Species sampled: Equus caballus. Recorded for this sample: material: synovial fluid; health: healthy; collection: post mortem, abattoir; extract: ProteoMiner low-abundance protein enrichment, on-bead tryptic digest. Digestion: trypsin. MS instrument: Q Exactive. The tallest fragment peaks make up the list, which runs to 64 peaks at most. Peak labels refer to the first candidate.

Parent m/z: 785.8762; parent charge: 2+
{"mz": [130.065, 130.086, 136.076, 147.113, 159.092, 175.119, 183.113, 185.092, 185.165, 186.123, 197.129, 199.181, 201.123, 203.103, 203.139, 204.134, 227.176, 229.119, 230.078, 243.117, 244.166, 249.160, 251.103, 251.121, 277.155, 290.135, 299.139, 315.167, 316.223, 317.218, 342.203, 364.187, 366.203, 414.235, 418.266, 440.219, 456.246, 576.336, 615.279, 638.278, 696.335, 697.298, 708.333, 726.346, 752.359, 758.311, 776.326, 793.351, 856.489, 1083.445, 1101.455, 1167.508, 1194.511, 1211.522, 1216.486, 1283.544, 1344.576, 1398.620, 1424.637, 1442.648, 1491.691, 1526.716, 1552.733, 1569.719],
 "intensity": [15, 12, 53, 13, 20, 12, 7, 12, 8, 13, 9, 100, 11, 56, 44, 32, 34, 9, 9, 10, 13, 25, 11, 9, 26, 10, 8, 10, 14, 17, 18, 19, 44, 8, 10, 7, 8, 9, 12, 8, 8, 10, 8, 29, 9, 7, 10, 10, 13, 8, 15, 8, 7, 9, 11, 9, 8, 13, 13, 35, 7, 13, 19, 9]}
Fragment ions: 130.086 -> y1-NH3, 147.113 -> y1, 159.092 -> imm. W, 186.123 -> y2-H2O, 199.181 -> a2, 204.134 -> y2, 227.176 -> b2, 317.218 -> y3, 342.203 -> b3, 418.266 -> y4, 456.246 -> b4, 576.336 -> y6, 615.279 -> y11++, 1344.576 -> y12, 1424.637 -> b13
Peptide candidates:
#1 LLDNWDSLGTTLGK with a calcium ion in place of two protons (+37.947 Da); the site is not settled (probable, 90%)
Protein: Apolipoprotein A-I (APOA1, A0A9L0RR06) | Location: 69-82 | Taxon: Equus caballus | Precursor neutral mass: 1569.738 Da